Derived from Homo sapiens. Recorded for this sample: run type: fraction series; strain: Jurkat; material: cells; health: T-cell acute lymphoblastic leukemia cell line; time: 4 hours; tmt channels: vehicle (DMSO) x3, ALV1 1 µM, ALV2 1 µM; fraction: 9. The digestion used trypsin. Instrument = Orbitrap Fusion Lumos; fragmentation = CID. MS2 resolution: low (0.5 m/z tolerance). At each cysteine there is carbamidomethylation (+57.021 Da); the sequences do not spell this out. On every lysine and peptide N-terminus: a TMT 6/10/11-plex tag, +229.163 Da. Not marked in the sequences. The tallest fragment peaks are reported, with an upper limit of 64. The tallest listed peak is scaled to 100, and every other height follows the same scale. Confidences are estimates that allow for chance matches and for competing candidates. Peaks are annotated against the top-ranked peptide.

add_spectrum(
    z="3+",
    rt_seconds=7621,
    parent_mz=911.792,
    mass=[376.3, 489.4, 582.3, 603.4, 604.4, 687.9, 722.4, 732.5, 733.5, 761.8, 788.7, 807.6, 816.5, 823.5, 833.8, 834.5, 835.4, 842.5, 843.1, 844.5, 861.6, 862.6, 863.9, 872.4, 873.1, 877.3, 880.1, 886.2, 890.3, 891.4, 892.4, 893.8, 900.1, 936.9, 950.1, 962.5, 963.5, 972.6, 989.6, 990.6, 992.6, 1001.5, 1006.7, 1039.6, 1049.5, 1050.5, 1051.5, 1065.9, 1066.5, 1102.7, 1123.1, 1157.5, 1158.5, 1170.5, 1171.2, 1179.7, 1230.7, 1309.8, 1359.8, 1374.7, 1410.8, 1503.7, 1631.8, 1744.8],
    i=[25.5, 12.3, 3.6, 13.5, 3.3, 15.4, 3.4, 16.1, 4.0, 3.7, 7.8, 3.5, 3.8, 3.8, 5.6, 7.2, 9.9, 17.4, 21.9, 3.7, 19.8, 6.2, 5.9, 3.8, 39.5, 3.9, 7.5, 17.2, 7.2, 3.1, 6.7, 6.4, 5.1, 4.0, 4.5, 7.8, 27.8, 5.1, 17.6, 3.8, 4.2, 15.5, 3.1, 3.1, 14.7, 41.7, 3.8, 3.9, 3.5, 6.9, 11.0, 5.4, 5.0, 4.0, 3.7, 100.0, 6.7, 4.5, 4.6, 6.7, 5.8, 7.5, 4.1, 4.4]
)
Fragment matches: 376.3 = y1, 489.4 = y2, 603.4 = y3, 604.4 = y3 iso1, 687.9 = b11^2, 722.4 = b4, 732.5 = y4, 733.5 = y4 iso1, 816.5 = b13^2, 835.4 = b5, 842.5 = y12^2, 844.5 = y5-NH3, 861.6 = y5, 862.6 = y5 iso1, 863.9 = b14-H2O^2, 873.1 = b14^2, 886.2 = y13^2, 892.4 = b6, 950.1 = y15^2, 963.5 = b7, 972.6 = y6-NH3, 989.6 = y6, 990.6 = y6 iso1, 992.6 = b16-H2O^2, 1001.5 = b16^2, 1006.7 = y16^2, 1050.5 = b8, 1051.5 = b8 iso1, 1102.7 = y7, 1123.1 = b18^2, 1179.7 = b19^2, 1230.7 = y8, 1359.8 = y9, 1374.7 = b11, 1503.7 = b12, 1631.8 = b13, 1744.8 = b14
Best hit: N[Deamidated]CGCLGASPNLEQLQEENLK - 95%
Modifications: deamidation on N1 | Elemental formula: C108[13C]8H191N29[15N]2O40S2 | Cleavages seen: 14 of 19 | Organism: Homo sapiens | Neutral mass: 2732.354 Da